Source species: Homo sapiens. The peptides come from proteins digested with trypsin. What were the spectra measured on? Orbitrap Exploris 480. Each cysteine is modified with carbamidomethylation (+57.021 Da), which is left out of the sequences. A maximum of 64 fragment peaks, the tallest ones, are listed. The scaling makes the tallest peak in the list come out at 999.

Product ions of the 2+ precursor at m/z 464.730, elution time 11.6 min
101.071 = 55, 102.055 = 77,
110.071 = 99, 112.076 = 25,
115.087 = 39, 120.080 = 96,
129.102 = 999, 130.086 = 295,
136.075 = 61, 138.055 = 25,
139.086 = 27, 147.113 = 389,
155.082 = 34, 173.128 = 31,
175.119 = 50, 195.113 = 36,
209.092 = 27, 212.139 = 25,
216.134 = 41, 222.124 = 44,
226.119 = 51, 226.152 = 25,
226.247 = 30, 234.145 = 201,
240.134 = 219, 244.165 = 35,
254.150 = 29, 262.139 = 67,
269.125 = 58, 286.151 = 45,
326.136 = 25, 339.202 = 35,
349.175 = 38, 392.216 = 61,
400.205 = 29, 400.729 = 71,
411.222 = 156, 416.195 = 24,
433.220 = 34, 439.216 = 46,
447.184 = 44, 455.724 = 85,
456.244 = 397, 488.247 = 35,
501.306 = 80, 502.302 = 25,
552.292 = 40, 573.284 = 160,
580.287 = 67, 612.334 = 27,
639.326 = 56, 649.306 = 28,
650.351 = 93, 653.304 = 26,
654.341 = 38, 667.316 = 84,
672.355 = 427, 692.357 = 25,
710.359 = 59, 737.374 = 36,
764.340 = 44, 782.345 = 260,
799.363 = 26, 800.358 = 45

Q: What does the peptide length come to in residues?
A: 7 residues in total.

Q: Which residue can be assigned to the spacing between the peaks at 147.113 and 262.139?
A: The gap comes to 115.026. The residue that fits is aspartate (D), residue mass 115.027.

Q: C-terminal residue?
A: The residue is lysine (K).

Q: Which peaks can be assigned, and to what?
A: y1 +K at 147.11 | y2 +D at 262.14 | y3 +S at 349.18 | y6++ +RFF at 400.21 | b2 +ER at 286.15 | b3 +F at 433.22 | b4 +F at 580.29 | b5 +S at 667.32 | b6 +D at 782.35 | y1-H2O at 129.10 | y1-NH3 at 130.09 | b2-NH3 at 269.13 | b3-NH3 at 416.20 | b5-H2O at 649.31 | b6-H2O at 764.34 | a1 at 102.06 | a4 at 552.29 | a5 at 639.33 | parent-H2O++ at 455.72 | immonium F at 120.08

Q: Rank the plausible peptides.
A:
1. ERFFSDK 99%

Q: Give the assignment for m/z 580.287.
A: The ion observed at m/z 580.287 is b4. It represents the first 4 residues (ERFF), charge 1+.

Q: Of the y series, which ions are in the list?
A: y1, y2, y3 and y6.